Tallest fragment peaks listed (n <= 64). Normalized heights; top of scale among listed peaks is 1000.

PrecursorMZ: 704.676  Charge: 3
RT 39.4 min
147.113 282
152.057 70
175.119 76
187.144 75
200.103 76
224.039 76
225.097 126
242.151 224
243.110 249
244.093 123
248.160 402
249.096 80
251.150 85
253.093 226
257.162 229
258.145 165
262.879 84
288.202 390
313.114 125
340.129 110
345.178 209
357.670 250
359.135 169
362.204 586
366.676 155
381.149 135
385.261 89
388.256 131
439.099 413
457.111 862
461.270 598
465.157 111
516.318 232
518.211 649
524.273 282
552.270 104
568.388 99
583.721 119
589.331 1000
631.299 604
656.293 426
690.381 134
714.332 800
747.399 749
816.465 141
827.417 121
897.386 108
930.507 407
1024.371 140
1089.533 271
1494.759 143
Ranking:
#1 DHQHITIQDNYGSSGALQK (99%)
Calculated monoisotopic mass: 2111.0032 Da
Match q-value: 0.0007
Residues whose order the peaks leave open: D1-H2, I7-Y11, G15-A16, L17-Q18
Fragment annotation: 714.332 [b6-H2O] | 747.399 [y8] | 518.211 [b4] | 631.299 [b5] | 147.113 [y1] | 357.670 [b6-H2O^2+] | 516.318 [y5] | 257.162 [y2-H2O] | 253.093 [b2] | 242.151 [internal GAL] | 258.145 [y2-NH3] | 366.676 [b6^2+] | 381.149 [b3] | 690.381 [y7] | 388.256 [y3] | 225.097 [a2] | 827.417 [b7-H2O]

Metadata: The sample: organism: Bacillus sp. Enzyme: trypsin.